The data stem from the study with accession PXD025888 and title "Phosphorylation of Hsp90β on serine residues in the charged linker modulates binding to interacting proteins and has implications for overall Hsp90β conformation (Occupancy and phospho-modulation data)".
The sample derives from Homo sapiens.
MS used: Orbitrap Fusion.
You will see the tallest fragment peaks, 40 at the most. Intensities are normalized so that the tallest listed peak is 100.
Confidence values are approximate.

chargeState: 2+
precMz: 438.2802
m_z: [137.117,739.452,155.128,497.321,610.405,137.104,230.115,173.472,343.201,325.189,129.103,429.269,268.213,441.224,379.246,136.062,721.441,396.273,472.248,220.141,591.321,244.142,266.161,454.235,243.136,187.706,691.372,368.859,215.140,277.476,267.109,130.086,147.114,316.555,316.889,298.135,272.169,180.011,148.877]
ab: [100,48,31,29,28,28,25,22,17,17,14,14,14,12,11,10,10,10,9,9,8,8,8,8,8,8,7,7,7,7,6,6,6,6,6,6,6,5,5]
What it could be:
#1 K[+8.0142]ELTQIK[+8.0142] (0.95)
PTMs: a heavy SILAC label on K1 and a heavy SILAC label on K7
Intensity explained: 57%
Precursor neutral mass: 874.546 Da
Peak identities: 137.117 -> y1-H2O | 739.452 -> y6 | 155.128 -> y1 | 497.321 -> y4 | 610.405 -> y5 | 343.201 -> internal LTQ | 325.189 -> internal LTQ-H2O | 268.213 -> y2 | 379.246 -> b3 | 721.441 -> b6 | 396.273 -> y3 | 472.248 -> internal ELTQ | 266.161 -> b2